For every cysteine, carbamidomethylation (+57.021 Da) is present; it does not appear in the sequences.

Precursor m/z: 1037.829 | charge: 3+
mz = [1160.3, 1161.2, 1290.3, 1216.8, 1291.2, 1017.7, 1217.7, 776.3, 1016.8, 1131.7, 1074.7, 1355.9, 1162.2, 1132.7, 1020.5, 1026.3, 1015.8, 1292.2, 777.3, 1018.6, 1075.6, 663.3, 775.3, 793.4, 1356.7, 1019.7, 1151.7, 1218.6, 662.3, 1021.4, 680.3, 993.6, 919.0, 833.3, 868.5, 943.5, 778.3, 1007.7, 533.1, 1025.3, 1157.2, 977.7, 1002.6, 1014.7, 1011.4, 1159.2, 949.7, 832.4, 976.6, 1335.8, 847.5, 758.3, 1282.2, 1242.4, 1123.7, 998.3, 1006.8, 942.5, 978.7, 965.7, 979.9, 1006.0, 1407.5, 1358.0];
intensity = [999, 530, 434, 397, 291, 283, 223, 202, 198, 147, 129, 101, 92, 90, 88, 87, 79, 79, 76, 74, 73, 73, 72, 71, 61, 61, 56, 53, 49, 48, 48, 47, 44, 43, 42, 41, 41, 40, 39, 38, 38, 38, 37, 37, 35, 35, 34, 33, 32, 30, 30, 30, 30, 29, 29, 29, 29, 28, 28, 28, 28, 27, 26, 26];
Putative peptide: ADNTMFIGNDPVTDDTMIAELTALTEGKK (confidence 0.90)
Modified residues: none
Chemical formula: C132H215N33O49S2
Cleavages seen: 10 of 28
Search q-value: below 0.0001
Order taken from the database: A1-T4, P11-V12, D14-L21, T22-K29
Ion assignments: [(533.1, "b5"), (662.3, "b6-H2O"), (680.3, "b6"), (775.3, "b7-H2O"), (776.3, "b7-NH3"), (777.3, "b7-NH3 13C"), (793.4, "b7"), (832.4, "b8-H2O"), (833.3, "b8-NH3"), (847.5, "y8"), (868.5, "y16++"), (919.0, "y17++"), (1016.8, "y19++"), (1074.7, "y20++"), (1131.7, "y21++"), (1160.3, "y22++"), (1216.8, "y23++"), (1290.3, "y24++"), (1355.9, "y25++")]

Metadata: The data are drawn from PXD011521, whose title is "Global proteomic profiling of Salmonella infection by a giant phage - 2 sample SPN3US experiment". Protease: trypsin. The spectra were recorded on LTQ Orbitrap Velos. Low-resolution MS/MS; allow 0.5 m/z on fragment masses.